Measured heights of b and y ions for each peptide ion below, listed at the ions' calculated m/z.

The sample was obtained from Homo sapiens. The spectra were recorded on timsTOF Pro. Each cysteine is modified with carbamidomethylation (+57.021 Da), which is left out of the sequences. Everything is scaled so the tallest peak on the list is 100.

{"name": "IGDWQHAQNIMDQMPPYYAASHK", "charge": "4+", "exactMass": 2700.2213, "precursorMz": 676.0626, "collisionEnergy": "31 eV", "ms2": [[1164.551,32,"y10"],[1163.559,36,"b10"],[1115.512,28,"y19++"],[1051.483,41,"y18++"],[1050.475,22,"b9"],[1033.510,36,"y9"],[936.457,30,"y8"],[936.432,38,"b8"],[883.393,11,"b15++"],[839.405,28,"y7"],[834.867,57,"b14++"],[808.374,11,"b7"],[769.842,46,"y13++"],[769.346,42,"b13++"],[737.337,33,"b6"],[705.317,58,"b12++"],[704.322,37,"y12++"],[676.341,88,"y6"],[647.804,57,"b11++"],[646.808,41,"y11++"],[600.278,53,"b5"],[582.779,66,"y10++"],[582.283,64,"b10++"],[525.741,58,"b9++"],[517.259,100,"y9++"],[468.732,56,"y8++"],[468.720,67,"b8++"],[442.241,44,"y4"],[371.204,12,"y3"],[286.140,37,"b3"]]}

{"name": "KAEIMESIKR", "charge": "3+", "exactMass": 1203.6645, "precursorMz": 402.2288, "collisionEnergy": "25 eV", "ms2": [[876.497,31,"y7"],[789.381,14,"b7"],[763.413,70,"y6"],[702.349,11,"b6"],[632.373,100,"y5"],[573.307,24,"b5"],[538.792,46,"y9++"],[503.330,48,"y4"],[442.266,11,"b4"],[438.752,39,"y7++"],[416.298,36,"y3"],[395.194,39,"b7++"],[382.210,42,"y6++"],[329.182,49,"b3"],[303.214,19,"y2"]]}

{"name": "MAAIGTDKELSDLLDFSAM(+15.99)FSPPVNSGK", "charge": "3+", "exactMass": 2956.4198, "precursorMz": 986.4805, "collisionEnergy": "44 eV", "ms2": [[1237.588,39,"y12"],[1232.583,48,"b12"],[1150.556,48,"y11"],[1149.570,44,"y21++"],[1130.529,28,"b21++"],[1117.556,74,"b11"],[1079.519,35,"y10"],[932.484,41,"y9"],[920.943,51,"y17++"],[860.927,47,"b16++"],[806.887,55,"y15++"],[788.397,31,"b8"],[787.393,30,"b15++"],[785.415,65,"y8"],[698.383,100,"y7"],[616.795,45,"b12++"],[540.263,53,"y10++"],[504.278,39,"y5"],[444.228,44,"b5"],[405.209,51,"y4"],[291.166,73,"y3"],[274.122,68,"b3"]]}

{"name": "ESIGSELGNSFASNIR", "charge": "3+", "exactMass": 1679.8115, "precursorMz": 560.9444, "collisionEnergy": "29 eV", "ms2": [[965.480,8,"y9"],[794.416,54,"y7"],[776.392,34,"y15++"],[716.346,57,"b7"],[707.383,69,"y6"],[603.262,38,"b6"],[560.315,82,"y5"],[489.278,58,"y4"],[474.219,37,"b5"],[387.187,100,"b4"]]}

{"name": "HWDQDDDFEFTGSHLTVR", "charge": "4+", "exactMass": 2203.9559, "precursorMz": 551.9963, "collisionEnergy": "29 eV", "ms2": [[1059.380,38,"b8"],[1017.548,63,"y9"],[912.312,43,"b7"],[870.479,30,"y8"],[797.285,51,"b6"],[769.432,48,"y7"],[682.258,48,"b5"],[647.333,100,"y11++"],[625.378,68,"y5"],[573.799,64,"y10++"],[567.231,95,"b4"],[530.194,18,"b8++"],[509.277,71,"y9++"],[488.319,85,"y4"],[439.172,67,"b3"],[435.743,39,"y8++"],[385.219,77,"y7++"],[375.235,100,"y3"],[356.709,86,"y6++"],[324.146,72,"b2"]]}

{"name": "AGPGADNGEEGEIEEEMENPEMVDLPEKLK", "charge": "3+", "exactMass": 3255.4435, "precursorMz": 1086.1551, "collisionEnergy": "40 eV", "ms2": [[1452.144,67,"y25++"],[1298.702,74,"y11"],[1197.502,31,"b13"],[1087.024,59,"y18++"],[1072.607,88,"y9"],[955.375,46,"b11"],[941.567,92,"y8"],[898.354,53,"b10"],[842.498,49,"y7"],[836.918,100,"y14++"],[769.311,44,"b9"],[727.471,50,"y6"],[706.876,98,"y12++"],[649.855,77,"y11++"],[614.387,41,"y5"],[583.247,74,"b7"],[517.334,88,"y4"],[469.204,83,"b6"],[388.292,55,"y3"],[354.177,86,"b5"]]}

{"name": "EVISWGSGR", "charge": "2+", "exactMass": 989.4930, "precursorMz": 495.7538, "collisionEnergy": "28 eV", "ms2": [[861.458,18,"y8"],[762.389,53,"y7"],[649.305,100,"y6"],[615.314,8,"b5"],[562.273,83,"y5"],[429.234,14,"b4"],[376.194,83,"y4"],[342.202,20,"b3"],[319.172,30,"y3"],[229.118,21,"b2"]]}

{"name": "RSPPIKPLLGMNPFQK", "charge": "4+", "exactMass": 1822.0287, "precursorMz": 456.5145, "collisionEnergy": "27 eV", "ms2": [[934.482,37,"y8"],[889.562,45,"b8"],[821.397,47,"y7"],[764.376,35,"y6"],[679.425,55,"b6"],[633.336,45,"y5"],[595.858,63,"b11++"],[551.330,51,"b5"],[530.337,35,"b10++"],[519.293,100,"y4"],[445.285,85,"b8++"],[422.240,38,"y3"],[388.742,68,"b7++"],[275.171,49,"y2"],[260.150,63,"y4++"],[244.140,57,"b2"]]}

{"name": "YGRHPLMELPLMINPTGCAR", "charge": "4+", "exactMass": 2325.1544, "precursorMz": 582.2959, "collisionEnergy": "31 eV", "ms2": [[1438.733,24,"b12"],[1307.693,48,"b11"],[1097.556,13,"b9"],[984.472,45,"b8"],[888.436,34,"y8"],[855.429,49,"b7"],[833.434,63,"b14++"],[776.412,48,"b13++"],[775.352,45,"y7"],[724.389,53,"b6"],[719.870,51,"b12++"],[661.309,78,"y6"],[654.350,54,"b11++"],[597.808,95,"b10++"],[564.256,43,"y5"],[549.282,6,"b9++"],[514.252,52,"b4"],[492.740,100,"b8++"],[463.208,56,"y4"],[377.193,51,"b3"],[362.698,85,"b6++"],[331.158,51,"y6++"]]}

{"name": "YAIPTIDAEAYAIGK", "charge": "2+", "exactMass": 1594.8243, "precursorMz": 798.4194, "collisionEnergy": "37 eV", "ms2": [[1248.647,100,"y12"],[1208.583,55,"b11"],[1151.594,45,"y11"],[1050.547,44,"y10"],[1045.520,59,"b10"],[974.483,57,"b9"],[937.463,72,"y9"],[845.440,69,"b8"],[822.436,61,"y8"],[751.398,70,"y7"],[659.376,73,"b6"],[622.356,46,"y6"],[551.319,62,"y5"],[546.292,45,"b5"],[348.192,52,"b3"],[317.218,70,"y3"],[235.108,86,"b2"]]}